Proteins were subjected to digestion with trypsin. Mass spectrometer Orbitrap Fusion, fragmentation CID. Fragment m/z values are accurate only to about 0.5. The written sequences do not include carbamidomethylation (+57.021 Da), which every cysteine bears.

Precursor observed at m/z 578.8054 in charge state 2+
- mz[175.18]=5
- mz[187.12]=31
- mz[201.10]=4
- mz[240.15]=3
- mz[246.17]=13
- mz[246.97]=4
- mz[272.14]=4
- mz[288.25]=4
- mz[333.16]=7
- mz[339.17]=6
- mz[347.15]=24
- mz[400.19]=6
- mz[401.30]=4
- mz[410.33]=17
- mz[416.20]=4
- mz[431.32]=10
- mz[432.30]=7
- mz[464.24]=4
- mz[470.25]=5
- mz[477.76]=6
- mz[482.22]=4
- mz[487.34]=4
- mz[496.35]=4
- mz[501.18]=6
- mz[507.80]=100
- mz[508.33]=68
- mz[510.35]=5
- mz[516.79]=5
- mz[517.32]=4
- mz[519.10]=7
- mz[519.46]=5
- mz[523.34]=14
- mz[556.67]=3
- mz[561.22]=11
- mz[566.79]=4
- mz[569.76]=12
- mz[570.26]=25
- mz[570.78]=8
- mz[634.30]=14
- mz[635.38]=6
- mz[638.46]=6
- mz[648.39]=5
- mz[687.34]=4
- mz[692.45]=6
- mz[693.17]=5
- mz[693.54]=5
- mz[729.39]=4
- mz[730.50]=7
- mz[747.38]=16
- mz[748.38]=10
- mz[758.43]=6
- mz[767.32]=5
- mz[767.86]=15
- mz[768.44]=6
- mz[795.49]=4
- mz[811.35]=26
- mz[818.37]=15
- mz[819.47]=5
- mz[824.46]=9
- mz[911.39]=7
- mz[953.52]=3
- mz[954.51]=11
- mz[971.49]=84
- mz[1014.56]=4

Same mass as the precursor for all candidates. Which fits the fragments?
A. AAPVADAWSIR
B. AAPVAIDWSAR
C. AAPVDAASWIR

B

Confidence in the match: near certain, 99%
Matched peaks: {"175.18": "y1", "246.17": "y2", "333.16": "y3", "634.30": "y5", "747.38": "y6", "818.37": "y7", "1014.56": "y9", "507.80": "y9^2+", "240.15": "b3", "339.17": "b4", "410.33": "b5", "523.34": "b6", "638.46": "b7", "824.46": "b8", "911.39": "b9", "501.18": "y4-H2O", "729.39": "y6-H2O", "954.51": "a10", "569.76": "precursor-H2O^2+", "635.38": "y5 iso1", "748.38": "y6 iso1", "819.47": "y7 iso1"}